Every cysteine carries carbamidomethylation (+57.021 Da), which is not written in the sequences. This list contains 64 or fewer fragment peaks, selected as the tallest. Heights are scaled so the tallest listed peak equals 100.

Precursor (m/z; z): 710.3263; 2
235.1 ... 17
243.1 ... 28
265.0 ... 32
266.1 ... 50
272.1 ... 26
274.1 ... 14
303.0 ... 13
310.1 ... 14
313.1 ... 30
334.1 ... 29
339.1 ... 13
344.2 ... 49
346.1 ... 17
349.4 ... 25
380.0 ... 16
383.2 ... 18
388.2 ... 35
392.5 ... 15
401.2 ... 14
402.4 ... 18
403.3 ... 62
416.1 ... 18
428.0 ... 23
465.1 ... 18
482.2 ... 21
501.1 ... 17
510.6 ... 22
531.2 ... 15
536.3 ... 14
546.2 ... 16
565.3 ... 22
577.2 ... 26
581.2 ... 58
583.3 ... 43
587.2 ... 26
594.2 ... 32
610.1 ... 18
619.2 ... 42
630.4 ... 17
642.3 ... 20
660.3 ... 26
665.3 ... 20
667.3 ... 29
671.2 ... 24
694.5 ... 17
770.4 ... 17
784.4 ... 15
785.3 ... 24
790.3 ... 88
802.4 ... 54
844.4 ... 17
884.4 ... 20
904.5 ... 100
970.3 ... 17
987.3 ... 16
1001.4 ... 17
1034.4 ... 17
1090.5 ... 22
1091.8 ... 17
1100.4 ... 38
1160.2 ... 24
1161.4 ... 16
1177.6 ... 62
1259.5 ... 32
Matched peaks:
| m/z | ion |
|---|---|
| 303.0 | y2 |
| 402.4 | y3 |
| 531.2 | y4 |
| 790.3 | y7 |
| 904.5 | y8 |
| 1090.5 | y10 |
| 1177.6 | y11 |
| 243.1 | b2 |
| 630.4 | b6 |
| 802.4 | b8 |
| 784.4 | b8-18 |
| 785.3 | b8-17 |
| 1001.4 | b10-17 |
Best candidate: LESGENGDSEVQR
How sure: 0.99
Intensity explained: 27%
Cleavages seen: 8 of 12
Species: Leishmania donovani
Precursor neutral mass: 1418.638 Da

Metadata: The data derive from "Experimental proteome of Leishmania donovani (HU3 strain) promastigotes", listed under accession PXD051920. Derived from Leishmania donovani. Sample details: strain: HU3; material: promastigote cells; time: mid-logarithmic growth phase; medium: RPMI with 10% fetal bovine serum and hemin. Cleaved with trypsin. Recorded on LTQ Orbitrap Velos. Fragment m/z values are accurate only to about 0.5.